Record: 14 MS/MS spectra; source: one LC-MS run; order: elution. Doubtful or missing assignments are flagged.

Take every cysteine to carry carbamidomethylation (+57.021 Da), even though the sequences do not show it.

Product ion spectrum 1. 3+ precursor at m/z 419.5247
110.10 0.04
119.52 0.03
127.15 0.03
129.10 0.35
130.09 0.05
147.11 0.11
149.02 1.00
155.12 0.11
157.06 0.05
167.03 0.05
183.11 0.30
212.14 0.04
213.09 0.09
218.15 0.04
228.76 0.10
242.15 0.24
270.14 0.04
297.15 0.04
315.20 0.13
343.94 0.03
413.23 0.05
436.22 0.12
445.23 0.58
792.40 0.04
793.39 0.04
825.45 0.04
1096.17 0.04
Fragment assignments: 147.11 = y1; 218.15 = y2; 315.20 = y3; 445.23 = y8(2+); 297.15 = y8(3+); 129.10 = y1-H2O; 130.09 = y1-NH3; 825.45 = y8-CH4SO; 413.23 = y8-CH4SO(2+); 436.22 = y8-H2O(2+); 157.06 = b2-H3PO4; 270.14 = b3-H3PO4
Interpretation: SS[+79.9663]LPDM[+15.9949]SKPAK, 60%; or S[+79.9663]SLPDM[+15.9949]SKPAK, 40%
These differ only in where the modification sits.

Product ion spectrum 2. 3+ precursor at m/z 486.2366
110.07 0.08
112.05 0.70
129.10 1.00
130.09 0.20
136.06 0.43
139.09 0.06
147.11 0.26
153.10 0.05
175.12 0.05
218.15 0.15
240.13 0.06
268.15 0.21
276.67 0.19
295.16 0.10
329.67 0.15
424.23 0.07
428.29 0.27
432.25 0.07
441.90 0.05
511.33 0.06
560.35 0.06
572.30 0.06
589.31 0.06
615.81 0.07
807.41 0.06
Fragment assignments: 147.11 = y1; 218.15 = y2; 428.29 = y4; 807.41 = y7; 129.10 = y1-H2O; 130.09 = y1-NH3; 511.33 = y5-H3PO4; 572.30 = y10-H3PO4(2+); 615.81 = y11-H3PO4(2+); 276.67 = b5-H3PO4(2+)
Interpretation: KSPRT[+79.9663]PTT[+79.9663]PLAK, 70%; or KS[+79.9663]PRTPTT[+79.9663]PLAK, 20%; or KSPRT[+79.9663]PT[+79.9663]TPLAK, 5%
These differ only in where the modification sits.

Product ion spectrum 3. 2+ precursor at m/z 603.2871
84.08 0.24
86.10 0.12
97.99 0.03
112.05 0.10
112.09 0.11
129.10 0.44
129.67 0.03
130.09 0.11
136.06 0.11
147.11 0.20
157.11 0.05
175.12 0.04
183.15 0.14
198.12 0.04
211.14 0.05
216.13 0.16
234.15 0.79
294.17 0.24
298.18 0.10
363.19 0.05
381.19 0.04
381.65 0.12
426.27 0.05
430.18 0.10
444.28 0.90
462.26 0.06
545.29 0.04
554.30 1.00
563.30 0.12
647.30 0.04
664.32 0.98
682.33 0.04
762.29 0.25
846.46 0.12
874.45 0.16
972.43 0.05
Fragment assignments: 147.11 = y1; 234.15 = y2; 444.28 = y4; 294.17 = b2; 762.29 = b6; 381.65 = b6(2+); 430.18 = b7(2+); 972.43 = b8; 129.10 = y1-H2O; 130.09 = y1-NH3; 216.13 = y2-H2O; 426.27 = y4-H2O; 363.19 = b3-H3PO4; 462.26 = b4-H3PO4; 664.32 = b6-H3PO4; 381.19 = b7-H3PO4(2+); 874.45 = b8-H3PO4; 554.30 = prec-H3PO4(2+); 183.15 = int PI-CO; 211.14 = int PI; 298.18 = int PIS; 84.08 = immonium K-NH3; 86.10 = immonium L/I; 112.09 = immonium R-NH3
Interpretation: RHS[+79.9663]VSDPISK, 90%; or RHSVS[+79.9663]DPISK, 10%
These differ only in where the modification sits.
Precursor mass error: -0.4 ppm
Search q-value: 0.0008
Residues the ladder does not order: R1-H2, S3-D6

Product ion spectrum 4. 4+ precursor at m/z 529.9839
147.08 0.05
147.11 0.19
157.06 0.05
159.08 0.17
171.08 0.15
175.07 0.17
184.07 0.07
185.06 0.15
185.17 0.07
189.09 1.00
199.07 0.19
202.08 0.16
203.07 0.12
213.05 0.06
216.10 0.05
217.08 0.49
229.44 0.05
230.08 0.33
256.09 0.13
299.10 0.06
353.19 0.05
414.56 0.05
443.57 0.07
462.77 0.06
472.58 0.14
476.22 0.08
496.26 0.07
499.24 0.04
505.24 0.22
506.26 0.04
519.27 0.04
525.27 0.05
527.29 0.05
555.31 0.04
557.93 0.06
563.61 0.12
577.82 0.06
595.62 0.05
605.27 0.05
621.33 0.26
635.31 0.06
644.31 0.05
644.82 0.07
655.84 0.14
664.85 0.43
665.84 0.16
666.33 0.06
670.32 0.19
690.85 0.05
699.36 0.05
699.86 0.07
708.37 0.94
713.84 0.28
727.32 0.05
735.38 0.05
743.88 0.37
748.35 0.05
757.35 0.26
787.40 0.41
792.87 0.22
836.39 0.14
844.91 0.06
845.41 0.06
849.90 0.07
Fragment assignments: 147.11 = y1; 670.32 = y11(2+); 713.84 = y12(2+); 476.22 = y12(3+); 757.35 = y13(2+); 505.24 = y13(3+); 792.87 = y14(2+); 836.39 = y15(2+); 557.93 = y15(3+); 217.08 = b2; 555.31 = y5-H3PO4; 462.77 = y8-H3PO4(2+); 527.29 = y9-H3PO4(2+); 577.82 = y10-H3PO4(2+); 621.33 = y11-H3PO4(2+); 664.85 = y12-H3PO4(2+); 708.37 = y13-H3PO4(2+); 748.35 = y13-H2O(2+); 743.88 = y14-H3PO4(2+); 787.40 = y15-H3PO4(2+); 844.91 = y16-H3PO4(2+); 199.07 = b2-H2O; 189.09 = a2; 147.08 = int SS-CO; 157.06 = int SS-H2O; 159.08 = int SA; 175.07 = int SS; 185.06 = int DS-H2O; 202.08 = int ND-CO; 203.07 = int DS; 216.10 = int TN; 230.08 = int ND; 845.41 = y16-H3PO4(2+) iso1
Interpretation: DTNDSASSSTEGRRPS[+79.9663]IEK, 95%
Precursor mass error: -0.2 ppm
Residues the ladder does not order: D1-T2, N3-D4, S9-E18

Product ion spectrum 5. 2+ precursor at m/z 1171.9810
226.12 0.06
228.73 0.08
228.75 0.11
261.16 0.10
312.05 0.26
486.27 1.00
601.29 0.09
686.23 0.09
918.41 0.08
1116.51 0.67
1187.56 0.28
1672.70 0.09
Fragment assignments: 261.16 = y2; 486.27 = y4; 601.29 = y5; 918.41 = y8; 1116.51 = y10; 1187.56 = y11; 1672.70 = y16-H3PO4; 226.12 = int PQ
Interpretation: VATTAEDS[+79.9663]DGEAPTSTEDPQNK, 65%; or VATT[+79.9663]AEDSDGEAPTSTEDPQNK, 10%; or VAT[+79.9663]TAEDSDGEAPTSTEDPQNK, 10%
These differ only in where the modification sits.

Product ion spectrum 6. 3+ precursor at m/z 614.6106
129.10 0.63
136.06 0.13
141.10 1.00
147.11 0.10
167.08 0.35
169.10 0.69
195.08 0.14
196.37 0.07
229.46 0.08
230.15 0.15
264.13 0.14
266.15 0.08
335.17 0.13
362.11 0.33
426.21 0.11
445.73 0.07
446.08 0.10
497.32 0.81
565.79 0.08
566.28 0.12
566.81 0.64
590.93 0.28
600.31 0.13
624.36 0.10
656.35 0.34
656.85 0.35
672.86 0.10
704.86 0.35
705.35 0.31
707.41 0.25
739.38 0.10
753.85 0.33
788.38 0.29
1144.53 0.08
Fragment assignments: 147.11 = y1; 497.32 = y4; 1144.53 = y9; 705.35 = y12(2+); 590.93 = y15(3+); 169.10 = b2; 266.15 = b3; 129.10 = y1-H2O; 656.35 = y12-H3PO4(2+); 788.38 = y14-H3PO4(2+); 335.17 = b4-H3PO4; 600.31 = b7-H3PO4; 141.10 = a2; 362.11 = int PPS[+79.9663]; 656.85 = y12-H3PO4(2+) iso1
Interpretation: APPS[+79.9663]PPAPVM[+15.9949]HS[+79.9663]PPRK, 90%
Precursor mass error: +0.2 ppm
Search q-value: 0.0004
Residues the ladder does not order: P5-A7, P8-S12, P13-R15

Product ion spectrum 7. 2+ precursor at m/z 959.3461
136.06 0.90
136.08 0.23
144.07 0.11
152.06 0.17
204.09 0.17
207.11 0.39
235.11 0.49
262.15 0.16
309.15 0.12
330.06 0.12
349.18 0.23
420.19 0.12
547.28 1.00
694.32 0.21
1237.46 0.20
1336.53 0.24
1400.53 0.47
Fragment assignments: 262.15 = y2; 349.18 = y3; 547.28 = y5; 694.32 = y6; 235.11 = b2; 420.19 = b4; 1237.46 = y11-H3PO4; 1400.53 = y12-H3PO4; 207.11 = a2; 136.08 = immonium Y
Interpretation: YAGQYS[+79.9663]DDEDM[+15.9949]PTSSR, 90%
Precursor mass error: +0.2 ppm
Residues the ladder does not order: Y1-A2, G3-Q4, Y5-D10, P12-T13, S15-R16

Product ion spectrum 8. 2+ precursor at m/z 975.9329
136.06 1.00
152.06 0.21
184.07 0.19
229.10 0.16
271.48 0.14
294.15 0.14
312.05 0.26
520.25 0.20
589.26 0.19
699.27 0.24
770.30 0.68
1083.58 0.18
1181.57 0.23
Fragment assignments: 294.15 = y2; 520.25 = y4; 1181.57 = y10; 699.27 = b6; 770.30 = b7; 589.26 = y5-H3PO4; 1083.58 = y10-H3PO4
Interpretation: [-17.0265]-QDSEQQAPVAVKS[+79.9663]PEM[+15.9949]K, 90%
Precursor mass error: +3.6 ppm
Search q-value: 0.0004
Residues the ladder does not order: Q1-Q6, P8-S13, P14-E15, M16-K17

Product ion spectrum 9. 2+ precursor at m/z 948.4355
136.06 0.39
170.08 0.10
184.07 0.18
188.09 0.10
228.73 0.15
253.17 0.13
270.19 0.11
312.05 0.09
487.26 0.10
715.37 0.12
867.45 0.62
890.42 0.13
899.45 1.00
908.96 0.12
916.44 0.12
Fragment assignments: 487.26 = y4; 715.37 = y6; 270.19 = b2; 253.17 = b2-NH3; 899.45 = prec-H3PO4(2+); 916.44 = prec-CH4SO(2+)
Interpretation: IRPASS[+79.9663]M[+15.9949]GAVDVESQPR, 30%; or IRPAS[+79.9663]SM[+15.9949]GAVDVESQPR, 30%
These differ only in where the modification sits.

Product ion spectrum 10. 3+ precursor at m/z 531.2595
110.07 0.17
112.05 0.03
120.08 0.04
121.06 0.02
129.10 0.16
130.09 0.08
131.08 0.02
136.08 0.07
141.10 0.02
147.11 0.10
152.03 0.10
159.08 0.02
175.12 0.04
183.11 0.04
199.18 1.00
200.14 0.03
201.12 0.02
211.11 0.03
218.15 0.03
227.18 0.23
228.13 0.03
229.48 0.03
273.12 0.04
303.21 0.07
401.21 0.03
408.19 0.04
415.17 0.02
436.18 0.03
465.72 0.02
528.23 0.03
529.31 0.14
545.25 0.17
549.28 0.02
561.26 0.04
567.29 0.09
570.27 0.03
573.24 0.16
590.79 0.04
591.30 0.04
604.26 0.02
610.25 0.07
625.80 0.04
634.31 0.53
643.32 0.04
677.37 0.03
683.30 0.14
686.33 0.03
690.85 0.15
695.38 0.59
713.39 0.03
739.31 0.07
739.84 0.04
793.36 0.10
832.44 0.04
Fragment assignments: 147.11 = y1; 303.21 = y2; 529.31 = y4; 793.36 = y6; 465.72 = y7(2+); 604.26 = y9(2+); 683.30 = y11(2+); 739.84 = y12(2+); 227.18 = b2; 129.10 = y1-H2O; 130.09 = y1-NH3; 695.38 = y6-H3PO4; 832.44 = y7-H3PO4; 590.79 = y10-H3PO4(2+); 634.31 = y11-H3PO4(2+); 690.85 = y12-H3PO4(2+); 199.18 = a2; 131.08 = int SA-CO; 159.08 = int SA; 183.11 = int LS-H2O; 201.12 = int LS; 273.12 = int SAN; 415.17 = int NYH; 436.18 = int SANY; 110.07 = immonium H; 136.08 = immonium Y
Interpretation: LLSANYHPS[+79.9663]PERK, 99%
Precursor mass error: +0.7 ppm
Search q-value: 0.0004
Residues the ladder does not order: S3-A4, N5-Y6, P8-S9, P10-E11

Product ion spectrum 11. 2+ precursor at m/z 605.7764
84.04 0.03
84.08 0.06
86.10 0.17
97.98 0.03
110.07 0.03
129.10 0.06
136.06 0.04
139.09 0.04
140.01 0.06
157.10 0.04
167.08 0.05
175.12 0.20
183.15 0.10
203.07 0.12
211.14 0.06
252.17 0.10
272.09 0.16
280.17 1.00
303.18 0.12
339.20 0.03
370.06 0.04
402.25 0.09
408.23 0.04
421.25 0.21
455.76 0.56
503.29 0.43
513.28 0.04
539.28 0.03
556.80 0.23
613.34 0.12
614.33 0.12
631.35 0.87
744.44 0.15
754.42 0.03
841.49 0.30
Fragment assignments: 175.12 = y1; 303.18 = y2; 402.25 = y3; 503.29 = y4; 631.35 = y5; 744.44 = y6; 841.49 = y7; 421.25 = y7(2+); 203.07 = b2; 370.06 = b3; 613.34 = y5-H2O; 614.33 = y5-NH3; 455.76 = y8-H3PO4(2+); 513.28 = y9-H3PO4(2+); 272.09 = b3-H3PO4; 183.15 = int PL-CO; 211.14 = int PL; 339.20 = int PLQ; 84.04 = immonium Q-NH3; 86.10 = immonium L/I
Interpretation: SDS[+79.9663]PLQTVQR, 99%
Precursor mass error: -0.7 ppm
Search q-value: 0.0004
Residues the ladder does not order: S1-D2

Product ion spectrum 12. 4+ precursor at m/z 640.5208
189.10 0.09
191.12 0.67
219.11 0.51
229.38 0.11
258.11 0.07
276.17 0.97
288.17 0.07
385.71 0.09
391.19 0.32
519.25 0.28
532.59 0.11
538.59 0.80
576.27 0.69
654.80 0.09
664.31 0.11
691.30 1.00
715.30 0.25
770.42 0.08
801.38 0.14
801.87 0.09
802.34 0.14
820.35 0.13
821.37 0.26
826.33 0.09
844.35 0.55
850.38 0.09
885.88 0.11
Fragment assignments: 276.17 = y2; 391.19 = y3; 519.25 = y4; 576.27 = y5; 691.30 = y6; 820.35 = y7; 715.30 = b6; 844.35 = b7; 802.34 = y7-H2O; 826.33 = b7-H2O; 654.80 = b11-H2O(2+); 258.11 = int QE
Interpretation: ENREGEEPKQEVS[+79.9663]FEDGQDTR, 90%
Precursor mass error: -0.7 ppm
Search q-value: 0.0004
Residues the ladder does not order: E1-E6, P8-F14, T20-R21

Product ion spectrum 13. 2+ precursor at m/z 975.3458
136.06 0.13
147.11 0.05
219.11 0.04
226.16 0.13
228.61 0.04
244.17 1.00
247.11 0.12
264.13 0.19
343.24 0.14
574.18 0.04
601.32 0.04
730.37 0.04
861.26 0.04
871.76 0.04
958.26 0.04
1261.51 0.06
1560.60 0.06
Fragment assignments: 147.11 = y1; 244.17 = y2; 343.24 = y3; 601.32 = y5; 730.37 = y6; 1261.51 = y11; 226.16 = y2-H2O; 1560.60 = y14-H3PO4; 958.26 = b8-H2O; 264.13 = a2
Interpretation: QYDS[+79.9663]DGDDDEEEEVPK, 75%; or QY[+79.9663]DSDGDDDEEEEVPK, 10%
These differ only in where the modification sits.

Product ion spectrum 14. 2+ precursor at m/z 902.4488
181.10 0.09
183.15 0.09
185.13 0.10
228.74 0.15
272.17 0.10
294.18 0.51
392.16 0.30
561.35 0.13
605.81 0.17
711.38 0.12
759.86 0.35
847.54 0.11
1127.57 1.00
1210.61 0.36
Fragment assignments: 272.17 = y2; 1127.57 = y11; 759.86 = y14(2+); 185.13 = b2; 1210.61 = y12-H3PO4; 605.81 = y12-H3PO4(2+); 392.16 = int PLT[+79.9663]
Interpretation: LATPLT[+79.9663]PEPSSGTVTPR, 90%
Precursor mass error: +0.8 ppm
Residues the ladder does not order: L1-A2, P4-T6, P7-T15, P16-R17

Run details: The biological material was derived from Caenorhabditis elegans. Young adult worms sonicated in PTS buffer; biotinylated proteins enriched on streptavidin agarose; reduced, alkylated, trypsin digested, detergent removed, C18 desalted. Recorded for this sample: material: whole animals, neuronal proteins labelled by TurboID; genotype: pkc-1(nj3) loss of function; pan-neuronal TurboID; time: young adult; extract: streptavidin-enriched proteins, phosphopeptides. Digestion: trypsin. Data were collected with HCD fragmentation on Q Exactive HF.